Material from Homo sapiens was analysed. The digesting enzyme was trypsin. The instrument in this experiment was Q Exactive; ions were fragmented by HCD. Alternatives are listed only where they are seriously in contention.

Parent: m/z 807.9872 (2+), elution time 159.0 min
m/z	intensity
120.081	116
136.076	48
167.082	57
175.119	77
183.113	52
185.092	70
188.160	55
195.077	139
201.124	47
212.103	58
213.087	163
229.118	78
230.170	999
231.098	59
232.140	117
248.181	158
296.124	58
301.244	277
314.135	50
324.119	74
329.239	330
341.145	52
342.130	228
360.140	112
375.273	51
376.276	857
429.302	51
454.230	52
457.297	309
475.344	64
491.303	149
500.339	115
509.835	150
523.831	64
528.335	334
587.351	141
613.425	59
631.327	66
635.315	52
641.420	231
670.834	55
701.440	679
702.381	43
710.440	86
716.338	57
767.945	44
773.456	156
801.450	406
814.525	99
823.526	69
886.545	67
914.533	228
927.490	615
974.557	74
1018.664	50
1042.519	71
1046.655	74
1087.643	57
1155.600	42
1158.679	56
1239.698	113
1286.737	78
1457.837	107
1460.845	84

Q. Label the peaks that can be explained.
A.
internal-LD-CO 201.12
internal-LD 229.12
whole tag 230.17
a1 301.24
b1 329.24
y1 376.28
a2 429.30
b2 457.30
y2 491.30
a3 500.34
b3 528.34
a4 613.43
b4 641.42
y4 701.44
a5 773.46
b5 801.45
y5 814.53
b6 914.53
y6 974.56
y7 1087.64
y8 1158.68
b9 1239.70
y9 1286.74

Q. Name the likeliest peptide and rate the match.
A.
- [+229.1629]-VQALC[+57.0215]LPLDK[+229.1629] | firm, 99%

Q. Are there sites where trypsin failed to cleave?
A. Missed sites: 0.

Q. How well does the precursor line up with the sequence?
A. The m/z should be 807.9863 in theory, so the error is +1.1 ppm.

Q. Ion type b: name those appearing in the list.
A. b1, b2, b3, b4, b5, b6 and b9.

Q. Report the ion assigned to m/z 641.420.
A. The peak at m/z 641.420 is the ion b4, which here means the first 4 residues (VQAL), charge 1+.